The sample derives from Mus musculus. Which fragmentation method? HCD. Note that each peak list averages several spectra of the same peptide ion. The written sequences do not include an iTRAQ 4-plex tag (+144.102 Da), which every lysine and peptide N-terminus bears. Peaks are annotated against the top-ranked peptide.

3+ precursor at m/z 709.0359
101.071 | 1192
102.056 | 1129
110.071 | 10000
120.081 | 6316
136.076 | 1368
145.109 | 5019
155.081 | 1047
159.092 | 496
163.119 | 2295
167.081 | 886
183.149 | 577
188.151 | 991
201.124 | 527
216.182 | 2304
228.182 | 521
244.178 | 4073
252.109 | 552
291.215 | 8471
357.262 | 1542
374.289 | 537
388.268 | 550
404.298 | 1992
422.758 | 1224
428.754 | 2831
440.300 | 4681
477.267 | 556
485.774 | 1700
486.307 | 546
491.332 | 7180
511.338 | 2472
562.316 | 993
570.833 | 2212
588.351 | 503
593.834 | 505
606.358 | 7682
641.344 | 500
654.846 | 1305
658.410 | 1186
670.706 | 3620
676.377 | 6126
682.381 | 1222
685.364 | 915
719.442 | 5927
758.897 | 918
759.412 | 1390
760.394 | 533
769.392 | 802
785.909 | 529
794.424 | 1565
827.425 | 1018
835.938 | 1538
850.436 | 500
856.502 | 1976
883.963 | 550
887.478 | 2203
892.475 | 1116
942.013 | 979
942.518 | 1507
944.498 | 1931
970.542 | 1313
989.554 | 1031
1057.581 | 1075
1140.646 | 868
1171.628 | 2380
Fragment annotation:
- 291.215: y1
- 404.298: y2
- 491.332: y3
- 606.358: y4
- 719.442: y5
- 856.502: y6
- 428.754: y6 2+
- 970.542: y7
- 485.774: y7 2+
- 1140.646: y9
- 570.833: y9 2+
- 685.364: y11 2+
- 758.897: y12 2+
- 794.424: y13 2+
- 244.178: b1
- 357.262: b2
- 588.351: y4-H2O
- 477.267: y7-NH3 2+
- 562.316: y9-NH3 2+
- 785.909: y13-NH3 2+
- 835.938: y14-H3PO4 2+
- 892.475: y15-H3PO4 2+
- 440.300: b3-H3PO4
- 511.338: b4-H3PO4
- 658.410: b5-H3PO4
- 887.478: b7-H3PO4
- 944.498: b8-H3PO4
- 1057.581: b9-H3PO4
- 1171.628: b10-H3PO4
- 654.846: b11-H3PO4 2+
- 216.182: a1
- 676.377: prec-H3PO4 3+
- 201.124: internal SL
- 252.109: internal NH
- 110.071: Imm-H
- 120.081: Imm-F
- 145.109: cleaved tag
Shortlist:
1. VIT(+79.97)AFNDGLNHLDSLK	99%
PTMs: phosphorylation on T3; Elemental formula: C86[13C]6H150N23[15N]2O30P; Monoisotopic mass: 2124.0860 Da; Explained intensity: 79%; Bonds covered: 13 of 15; From protein: Hemoglobin subunit beta-1 (Hbb-b1, P02088); Organism: Mus musculus; Residues whose order the peaks leave open: N6-D7, G8-L9